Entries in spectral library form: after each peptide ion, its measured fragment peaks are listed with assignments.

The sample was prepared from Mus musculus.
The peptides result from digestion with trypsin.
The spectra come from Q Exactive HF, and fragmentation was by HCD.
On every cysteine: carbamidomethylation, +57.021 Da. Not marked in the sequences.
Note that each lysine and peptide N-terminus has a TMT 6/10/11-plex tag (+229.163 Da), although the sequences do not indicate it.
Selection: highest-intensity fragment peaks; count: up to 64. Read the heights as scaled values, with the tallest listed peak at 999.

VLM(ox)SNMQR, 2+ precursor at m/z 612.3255
	230.17[999] whole tag
	248.18[886]
	301.24[606] a1
	175.12[444] y1
	329.24[331] b1
	580.33[277] precursor-CH4SO++
	433.20[253]
	1002.52[214]
	442.32[205] b2
	290.18[202]
	726.43[197] b5-CH4SO
	1005.53[192]
	831.41[171] y7-CH4SO
	1004.53[152]
	158.09[151] y1-NH3
	1001.52[129]
	414.33[126] a2
	635.29[111] y5
	301.43[109]
	253.09[103]
	286.15[100] y2-NH3
	718.33[100] y6-CH4SO
	188.16[98]
	186.15[94]
	376.28[83]
	248.19[76]
	548.26[75] y4
	173.15[74]
	230.18[73]
	176.16[65]
	301.42[62]
	181.11[60]
	334.20[58]
	350.19[57]
	178.05[56]
	274.20[55]
	382.17[53]
	260.04[52]
	643.26[44]
	857.48[32] b6-CH4SO
	930.48[31]
	175.16[31]
	247.18[30]
	150.99[30]
	525.36[30] b3-CH4SO
	725.57[29]
	558.26[28]
	246.17[27]
	708.42[27]
	157.11[26] y1-H2O
	545.29[26]
	210.03[25]
	752.45[25]
	120.08[25]
	199.11[24]
	386.26[24]
	136.08[23]
	268.14[23]
	527.28[23]
	531.23[23] y4-NH3
	642.36[23]
	160.04[23]
	589.36[22] b3
	584.36[22]
ID confidence: confident

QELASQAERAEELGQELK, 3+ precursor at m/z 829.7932
	230.17[999] whole tag
	248.18[549]
	376.28[435] y1
	301.42[312]
	301.43[293]
	487.27[197] b2
	803.48[185] y5
	358.23[174] b1
	489.36[152] y2
	729.53[142]
	671.39[137] b4
	230.18[134]
	188.16[127]
	1165.61[114]
	957.52[104] b7
	729.57[97]
	618.40[69] y3
	330.23[67] a1
	600.36[65] b3
	133.09[62]
	631.67[61]
	246.16[59]
	459.28[57] a2
	175.12[54]
	1167.12[52]
	343.25[52]
	138.05[46]
	1086.56[46] b8
	120.08[45]
	758.42[42] b5
	173.15[41]
	786.39[40] b12++
	186.15[40]
	786.49[40]
	613.65[39]
	729.60[39]
	428.82[36]
	307.84[35]
	790.39[35]
	405.60[34]
	527.38[34]
	241.08[33]
	684.56[33]
	532.94[33]
	219.15[33]
	772.40[32]
	1370.59[32]
	204.09[32]
	639.40[32]
	359.70[31]
	209.71[31]
	359.21[30]
	911.53[30]
	366.80[30]
	136.08[30]
	913.34[30]
	322.16[29]
	122.85[28]
	159.04[28]
	159.09[28]
	176.16[28]
	163.33[27]
	228.15[27]
	313.87[27]
ID confidence: fairly confident

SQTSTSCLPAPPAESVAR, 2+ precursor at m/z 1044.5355
	230.17[999] whole tag
	994.53[926] y10
	826.44[631] y8
	175.12[552] y1
	981.45[513] b7
	445.26[494] b2
	395.19[474] internal PPAE
	432.26[469] y4
	953.46[422] a7
	317.20[408] b1
	213.23[404]
	546.31[397] b3
	1094.53[383] b8
	633.34[360] b4
	809.41[351] y8-NH3
	821.42[280] b6
	213.24[256]
	1262.63[253] b10
	417.26[224] a2
	482.22[215] internal PPAES
	766.41[215]
	248.18[213]
	301.42[211]
	266.15[210] internal PAP
	518.31[189] a3
	213.20[188]
	1107.62[185] y11
	289.21[179] a1
	581.29[173] internal PPAESV
	963.44[173] b7-H2O
	1929.94[172]
	563.28[171] internal PAPPAE
	890.44[169]
	734.39[157] b5
	1354.67[152] y13
	1455.72[144] y14
	188.16[143]
	246.16[138] y2
	793.42[135] a6
	605.35[123] a4
	935.44[116]
	652.33[114]
	1542.75[113] y15
	803.41[111] b6-H2O
	1066.54[110] a8
	169.10[110] internal PA
	1913.91[102]
	706.39[101] a5
	213.23[99]
	729.39[99] y7
	670.34[98]
	897.48[93] y9
	977.51[92] y10-NH3
	229.13[92] y2-NH3
	808.43[91] y8-H2O
	230.18[90]
	1267.64[90] y12
	466.23[85]
	298.14[81] internal PAE
	1858.89[80]
	1643.80[74] y16
	502.28[54]
	615.33[53] b4-H2O
	158.09[52] y1-NH3
ID confidence: confident

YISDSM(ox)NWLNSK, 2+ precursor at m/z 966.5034
	230.17[999] whole tag
	393.23[291] b1
	365.24[282] a1
	708.38[173] b4
	463.31[159] y2
	577.35[156] y3
	301.42[152]
	376.28[146] y1
	506.32[128] b2
	248.18[117]
	690.43[100] y4
	992.49[99] b7-CH4SO
	188.16[92]
	301.43[92]
	478.32[88] a2
	230.18[79]
	795.41[53] b5
	725.28[50]
	159.09[49] immonium W
	575.29[44]
	1711.88[41]
	964.49[41]
	186.15[40]
	446.24[40]
	175.12[34]
	176.16[32]
	876.51[31] y5
	1150.57[30]
	565.35[30] a3
	331.22[30]
	313.24[29]
	138.06[28]
	173.15[28]
	938.47[28]
	846.81[28]
	878.45[27] b6-CH4SO
	580.90[27]
	1161.62[26]
	167.23[26]
	548.70[24]
	1443.36[24]
	1691.09[24]
	697.97[23]
	306.74[23]
	135.86[23]
	308.21[22]
	140.93[22]
	121.33[22]
	160.04[22]
	146.20[21]
	271.93[21]
	136.56[21]
	186.34[21]
	151.82[21]
	155.95[21]
	171.91[21]
	195.84[20]
	144.39[19]
ID confidence: confident

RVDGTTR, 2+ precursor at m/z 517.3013
	434.24[999] y4
	175.12[977] y1
	508.79[558] precursor-NH3++
	600.37[419] b3
	583.34[396] b3-NH3
	344.25[378]
	158.09[340] y1-NH3
	230.17[259] whole tag
	300.69[258]
	386.27[244] b1
	259.14[197] y2-NH3
	648.33[189] y6
	369.24[178]
	487.29[176]
	248.18[148]
	640.36[147] b4-NH3
	390.21[142]
	140.96[138]
	173.15[133]
	862.45[128]
	508.30[125] precursor-H2O++
	741.41[124] b5-NH3
	496.29[117]
	549.26[114] y5
	416.22[108] y4-H2O
	486.77[101]
	429.87[99]
	831.49[97]
	439.25[96]
	713.41[95]
	528.38[94]
	877.49[88]
	468.31[86] b2-NH3
	859.44[85]
	495.29[84]
	292.14[77]
	144.08[77]
	155.13[76]
	365.72[75]
	367.85[75]
	485.34[73] b2
	440.32[73]
	819.45[70]
	876.51[70]
	157.11[68] y1-H2O
	499.78[68]
	858.44[67]
	276.17[66] y2
	816.44[65]
	814.46[64]
	532.24[64] y5-NH3
	301.43[63]
	723.40[63]
	417.21[60] y4-NH3
	176.16[60]
	247.20[59]
	861.45[58]
	242.11[58]
	502.37[57]
	416.25[57]
	258.93[54]
	457.34[53] a2
	216.13[53]
	730.44[51]
ID confidence: confident